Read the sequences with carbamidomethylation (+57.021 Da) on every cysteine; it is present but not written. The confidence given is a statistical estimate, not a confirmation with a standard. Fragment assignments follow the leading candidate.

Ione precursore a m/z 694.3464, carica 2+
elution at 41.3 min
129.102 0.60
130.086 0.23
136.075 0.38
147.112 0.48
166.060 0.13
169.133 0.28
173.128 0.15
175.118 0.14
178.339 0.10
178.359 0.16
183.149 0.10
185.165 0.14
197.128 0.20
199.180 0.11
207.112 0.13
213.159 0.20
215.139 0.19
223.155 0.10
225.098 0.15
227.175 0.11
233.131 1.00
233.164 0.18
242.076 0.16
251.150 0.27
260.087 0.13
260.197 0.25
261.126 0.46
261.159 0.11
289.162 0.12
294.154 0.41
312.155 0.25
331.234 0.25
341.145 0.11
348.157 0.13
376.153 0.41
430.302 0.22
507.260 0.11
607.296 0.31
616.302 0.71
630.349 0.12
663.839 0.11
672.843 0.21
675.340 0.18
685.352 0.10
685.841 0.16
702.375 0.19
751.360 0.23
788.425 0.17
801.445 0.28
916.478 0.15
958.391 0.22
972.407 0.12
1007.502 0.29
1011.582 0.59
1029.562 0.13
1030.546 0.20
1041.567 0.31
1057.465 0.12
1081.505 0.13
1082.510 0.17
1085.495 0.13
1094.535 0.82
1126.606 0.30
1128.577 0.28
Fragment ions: 147.11: y1, 260.20: y2, 331.23: y3, 430.30: y4, 1007.50: y9, 1094.54: y10, 616.30: y11(2+), 294.15: b2, 958.39: b8, 1057.47: b9, 130.09: y1-NH3, 607.30: y11-H2O(2+), 129.10: a1
Candidates:
  (carb)-IHSGEEFDVALK, 85%
  something else, 15%
Mods: carbamylation on the N-terminus
Chemical formula: C61H94N16O21
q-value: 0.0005

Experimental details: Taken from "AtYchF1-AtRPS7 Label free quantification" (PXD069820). Sample: Arabidopsis thaliana. Experimental condition: material: whole seedlings; time: 11 days old. Digestion protease: trypsin. Peptides were fragmented with HCD and the spectra were recorded on Orbitrap Fusion Lumos.